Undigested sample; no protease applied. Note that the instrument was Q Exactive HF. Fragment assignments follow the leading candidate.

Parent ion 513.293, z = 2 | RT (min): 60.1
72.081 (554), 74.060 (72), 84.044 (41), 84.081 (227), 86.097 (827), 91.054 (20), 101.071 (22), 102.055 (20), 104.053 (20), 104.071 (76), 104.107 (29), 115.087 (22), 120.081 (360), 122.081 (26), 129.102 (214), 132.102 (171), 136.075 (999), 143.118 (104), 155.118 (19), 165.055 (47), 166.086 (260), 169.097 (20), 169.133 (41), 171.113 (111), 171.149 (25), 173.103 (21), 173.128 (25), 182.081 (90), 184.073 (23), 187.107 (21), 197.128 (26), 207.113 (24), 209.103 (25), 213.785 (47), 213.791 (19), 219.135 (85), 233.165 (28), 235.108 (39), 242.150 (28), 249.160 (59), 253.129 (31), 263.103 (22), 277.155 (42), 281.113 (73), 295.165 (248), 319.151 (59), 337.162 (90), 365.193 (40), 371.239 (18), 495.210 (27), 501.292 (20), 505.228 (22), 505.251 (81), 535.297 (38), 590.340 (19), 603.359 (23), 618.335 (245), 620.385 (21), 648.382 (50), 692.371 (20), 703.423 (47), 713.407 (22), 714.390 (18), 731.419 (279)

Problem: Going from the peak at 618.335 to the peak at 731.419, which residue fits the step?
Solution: Gap of 113.084 observed, consistent with residue mass 113.084 for leucine or isoleucine (L/I).

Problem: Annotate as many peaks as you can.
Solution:
132.102	y1 +L
295.165	y2 +Y
209.103	b2 +HA
337.162	b3 +Q
505.251	b5 +PA
253.129	b5^2
618.335	b6 +L
731.419	b7 +L
277.155	y2-18
319.151	b3-18
713.407	b7-18
714.390	b7-17
590.340	a6
703.423	a7
169.097	PA internal
84.044	Q-17 immonium
86.097	L/I immonium
101.071	Q immonium
136.075	Y immonium

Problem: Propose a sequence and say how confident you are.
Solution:
- HAQPALLYL - 0.99

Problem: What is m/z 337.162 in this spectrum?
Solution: m/z 337.162 represents b3, namely the first 3 residues (HAQ), charge 1+.